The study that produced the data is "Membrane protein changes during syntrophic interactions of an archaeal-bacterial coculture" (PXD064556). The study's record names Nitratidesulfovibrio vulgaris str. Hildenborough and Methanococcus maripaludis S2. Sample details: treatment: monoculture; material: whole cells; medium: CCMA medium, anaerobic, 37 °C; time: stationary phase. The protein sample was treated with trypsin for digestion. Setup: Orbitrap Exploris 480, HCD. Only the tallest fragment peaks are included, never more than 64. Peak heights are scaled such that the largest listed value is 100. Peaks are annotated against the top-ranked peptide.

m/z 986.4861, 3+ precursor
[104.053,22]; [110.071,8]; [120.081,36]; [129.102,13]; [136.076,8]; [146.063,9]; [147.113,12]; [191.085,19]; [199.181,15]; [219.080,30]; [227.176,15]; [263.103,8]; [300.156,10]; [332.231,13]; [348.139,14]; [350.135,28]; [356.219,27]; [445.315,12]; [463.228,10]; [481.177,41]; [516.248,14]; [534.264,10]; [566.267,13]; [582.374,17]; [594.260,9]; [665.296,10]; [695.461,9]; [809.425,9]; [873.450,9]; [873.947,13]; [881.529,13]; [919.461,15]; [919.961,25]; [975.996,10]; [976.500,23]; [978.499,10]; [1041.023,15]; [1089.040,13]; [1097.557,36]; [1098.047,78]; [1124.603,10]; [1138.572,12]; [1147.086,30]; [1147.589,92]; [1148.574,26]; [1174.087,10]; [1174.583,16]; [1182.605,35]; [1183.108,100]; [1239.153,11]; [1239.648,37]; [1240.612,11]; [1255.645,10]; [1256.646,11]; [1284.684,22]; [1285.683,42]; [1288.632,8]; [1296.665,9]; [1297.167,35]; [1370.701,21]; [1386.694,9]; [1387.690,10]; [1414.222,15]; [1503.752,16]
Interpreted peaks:
- y1, 147.113
- y3, 332.231
- y4, 445.315
- y5, 582.374
- y6, 695.461
- y8, 881.529
- y10, 1124.603
- y11, 1255.645
- y12, 1386.694
- y17^2+, 919.461
- y18^2+, 975.996
- y20^2+, 1097.557
- y21^2+, 1147.086
- y22^2+, 1182.605
- y23^2+, 1239.153
- y24^2+, 1296.665
- b2, 219.080
- b4, 481.177
- b5, 594.260
- b6, 665.296
- y1-18, 129.102
- y20-17^2+, 1089.040
- y21-17^2+, 1138.572
- y22-17^2+, 1174.087
- b3-18, 348.139
- a2, 191.085
- a5, 566.267
- int(DLA), 300.156
- int(SFD), 350.135
- imm M, 104.053
- imm H, 110.071
- imm F, 120.081
- y17^2+ 13C, 919.961
- y18^2+ 13C, 976.500
- y22-17^2+ 13C, 1174.583
- y11 13C, 1256.646
- y12 13C, 1387.690
Putative peptide: MSFDLAVNELGGHSLMMNEGEIHLGKK
Confidence: firm, 99%
Modified residues: none
Molecular formula: C127H205N35O40S3
Monoisotopic mass: 2956.4245 Da
Error: +4.0 ppm
Intensity explained: 48%
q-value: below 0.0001
From protein: Ornithine carbamoyltransferase (argF, Q6LZS1)
Stretches of unproven order: M1-S2, N8-E9, G11-L15, N18-E19, G20-E21, G25-K26